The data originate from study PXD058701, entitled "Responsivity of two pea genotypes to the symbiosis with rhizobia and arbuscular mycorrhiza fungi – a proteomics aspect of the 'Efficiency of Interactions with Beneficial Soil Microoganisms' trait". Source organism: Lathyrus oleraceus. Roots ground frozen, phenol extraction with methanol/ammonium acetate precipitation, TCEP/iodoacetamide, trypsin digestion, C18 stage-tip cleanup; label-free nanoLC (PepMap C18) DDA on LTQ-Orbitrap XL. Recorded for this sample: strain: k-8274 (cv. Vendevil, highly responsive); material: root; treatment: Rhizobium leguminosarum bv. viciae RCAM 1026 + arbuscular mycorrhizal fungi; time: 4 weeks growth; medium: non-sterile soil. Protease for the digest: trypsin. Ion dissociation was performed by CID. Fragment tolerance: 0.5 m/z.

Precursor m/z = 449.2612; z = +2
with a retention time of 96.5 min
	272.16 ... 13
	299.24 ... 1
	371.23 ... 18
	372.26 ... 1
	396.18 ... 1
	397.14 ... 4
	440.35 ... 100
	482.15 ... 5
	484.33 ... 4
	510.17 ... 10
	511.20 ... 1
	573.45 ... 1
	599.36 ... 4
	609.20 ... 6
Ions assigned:
m/z 272.16: y(2)
m/z 371.23: y(3)
m/z 372.26: y(3) isotope
m/z 396.18: b(4)-H2O
m/z 397.14: b(4)-NH3
m/z 440.35: p-H2O++
m/z 484.33: y(4)
m/z 510.17: b(5)-NH3
m/z 511.20: b(5)-NH3 isotope
m/z 599.36: y(5)
m/z 609.20: b(6)-NH3
Best hit: QGLDIVPR - very high
Explained intensity: 96%
Bond coverage: 4 of 7
Precursor neutral mass: 896.508 Da